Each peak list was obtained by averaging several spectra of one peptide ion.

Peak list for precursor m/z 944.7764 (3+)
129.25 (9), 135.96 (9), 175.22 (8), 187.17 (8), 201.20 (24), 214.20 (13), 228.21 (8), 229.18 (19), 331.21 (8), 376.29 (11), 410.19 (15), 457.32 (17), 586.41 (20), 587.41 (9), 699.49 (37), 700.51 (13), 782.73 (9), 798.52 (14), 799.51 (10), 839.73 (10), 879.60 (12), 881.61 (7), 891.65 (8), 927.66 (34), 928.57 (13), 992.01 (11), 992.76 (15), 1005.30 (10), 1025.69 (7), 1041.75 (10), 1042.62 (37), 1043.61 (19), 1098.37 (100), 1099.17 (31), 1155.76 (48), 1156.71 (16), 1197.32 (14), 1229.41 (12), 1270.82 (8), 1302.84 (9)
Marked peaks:
187.17 → y2
201.20 → a2
229.18 → b2
376.29 → b3
457.32 → y4
586.41 → y5
587.41 → y5+i
699.49 → y6
700.51 → y6+i
782.73 → b13^2
798.52 → y7
839.73 → b14^2
927.66 → y8 or y16^2
992.01 → y17^2
1025.69 → y9-NH3
1042.62 → y9
1043.61 → y9+i
1098.37 → y19^2
1155.76 → y10 or y20^2
1229.41 → y21^2
1302.84 → y22^2
Ranking:
* DLFM(ox)DPDEARDWGLIDEVIENRPA 99%
PTMs: oxidation on M4 | Calculated monoisotopic mass: 2831.3072 Da | Matched intensity: 68% | Bonds covered: 12 of 23

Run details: Organism(s): Zea mays. Fragmentation = HCD. MS2 resolution: low (0.5 m/z tolerance).